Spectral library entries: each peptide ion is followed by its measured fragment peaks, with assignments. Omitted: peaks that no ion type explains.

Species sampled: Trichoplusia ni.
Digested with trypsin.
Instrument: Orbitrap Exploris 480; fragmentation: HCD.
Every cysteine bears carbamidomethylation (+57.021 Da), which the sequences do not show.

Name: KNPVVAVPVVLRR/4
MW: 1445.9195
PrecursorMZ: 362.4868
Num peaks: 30
143.119 11 VA-CO internal
169.135 18 PV-CO internal
171.114 4 VA internal
175.120 19 y1
197.129 14 PV internal
226.120 4 b2-NH3
243.147 4 b2
247.171 7 y6^3
296.199 8 PVV internal
311.173 3 NPV internal
321.727 5 y5^2
340.200 6 b3
367.237 8 PVVA internal
370.252 100 y6^2
419.787 9 y7^2
422.241 6 b4-NH3
439.269 19 b4
455.305 26 y8^2
504.842 10 y9^2
521.312 3 b5-NH3
526.351 9 y4-NH3
538.340 8 b5
543.378 5 y4
565.386 4 PVVLR internal
592.349 5 b6-NH3
609.374 11 b6
625.423 3 y5-NH3
642.446 3 y5
722.474 4 y6-NH3
739.500 8 y6
ID confidence: very high, 99%

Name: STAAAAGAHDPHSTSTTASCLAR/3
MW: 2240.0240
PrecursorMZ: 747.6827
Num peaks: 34
143.083 43 AA internal
171.077 74 b2-H2O
175.121 20 y1
189.089 30 b2
207.126 18 PH-CO internal
235.120 74 PH internal
242.115 95 b3-H2O
253.095 38 HD internal
260.126 58 b3
331.164 36 b4
381.155 45 GAHD internal
384.191 19 b5-H2O
402.203 18 b5
646.311 29 y12^2
677.342 18 y6
685.831 31 y13-H2O^2
694.837 60 y13^2
695.339 64 y13^2 M+1
820.878 26 y15^2
853.384 70 b10
856.404 20 y16^2
879.439 26 y8
884.911 46 y17^2
920.433 42 y18^2
920.934 62 y18^2 M+1
955.949 42 y19^2
966.475 27 y9
991.468 35 y20^2
1017.972 20 y21-H2O^2
1026.986 42 y21^2
1067.525 51 y10
1154.553 100 y11
1388.670 97 y13
1503.692 30 y14
ID confidence: very high, 99%

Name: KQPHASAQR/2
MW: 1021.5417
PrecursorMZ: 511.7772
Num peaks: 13
222.126 9 y4-H2O^2
235.121 15 PH internal
239.152 20 b2-H2O
240.136 14 b2-NH3
257.163 5 b2
335.177 19 y6^2
383.704 40 y7^2
438.730 11 y8-H2O^2
439.223 6 y8-NH3^2
461.249 9 y4
532.289 20 y5
669.349 15 y6
766.400 100 y7
ID confidence: very high, 99%

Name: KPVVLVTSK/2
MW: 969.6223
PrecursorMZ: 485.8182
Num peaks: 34
129.103 78 y1-H2O
130.087 14 y1-NH3
147.114 22 y1
169.135 34 PV-CO internal
197.130 33 PV internal
208.146 4 b2-H2O
209.130 4 b2-NH3
213.161 7 VL internal
216.135 8 y2-H2O
226.156 14 b2
234.146 25 y2
296.199 33 PVV internal
307.215 11 b3-H2O
312.230 9 VVL internal
325.225 9 b3
335.195 29 y3
409.283 31 PVVL internal
421.773 35 y8^2
424.293 7 b4
434.263 18 y4
476.815 17 parent-H2O^2
477.310 28 parent-NH3^2
508.352 19 PVVLV internal
537.379 10 b5
547.348 28 y5
609.400 8 PVVLVT internal
636.447 8 b6
646.417 58 y6
719.488 5 b7-H2O
737.499 6 b7
745.486 46 y7
806.521 4 b8-H2O
824.529 8 b8
842.539 100 y8
ID confidence: very high, 99%